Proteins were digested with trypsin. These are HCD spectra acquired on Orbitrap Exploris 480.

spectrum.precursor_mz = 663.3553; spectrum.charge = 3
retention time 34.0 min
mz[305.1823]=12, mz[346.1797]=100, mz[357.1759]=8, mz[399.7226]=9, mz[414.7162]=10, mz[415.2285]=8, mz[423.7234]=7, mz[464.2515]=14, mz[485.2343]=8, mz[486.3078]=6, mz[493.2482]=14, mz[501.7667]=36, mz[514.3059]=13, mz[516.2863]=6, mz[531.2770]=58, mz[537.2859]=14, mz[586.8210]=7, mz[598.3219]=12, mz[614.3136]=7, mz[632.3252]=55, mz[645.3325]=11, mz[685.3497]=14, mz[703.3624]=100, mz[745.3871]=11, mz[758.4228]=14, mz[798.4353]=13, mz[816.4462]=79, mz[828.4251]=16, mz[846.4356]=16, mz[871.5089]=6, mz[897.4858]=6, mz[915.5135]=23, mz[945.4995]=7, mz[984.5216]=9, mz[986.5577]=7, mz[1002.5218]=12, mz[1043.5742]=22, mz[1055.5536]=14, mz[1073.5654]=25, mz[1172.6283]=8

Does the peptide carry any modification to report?
No, none to report.

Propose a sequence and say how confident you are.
{"LQDQLFTVGAVLATPEGTK": "probable"}

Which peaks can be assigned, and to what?
ion	m/z
y3	305.1823
b3	357.1759
y8-H2O 2+	399.7226
b4	485.2343
y5	531.2770
b5	598.3219
y6-H2O	614.3136
y6	632.3252
y7-H2O	685.3497
y7	703.3624
b6	745.3871
y8-H2O	798.4353
y8	816.4462
b7-H2O	828.4251
b7	846.4356
y9	915.5135
b8	945.4995
b9-H2O	984.5216
y10	986.5577
b9	1002.5218
y11	1043.5742
b10-H2O	1055.5536
b10	1073.5654
b11	1172.6283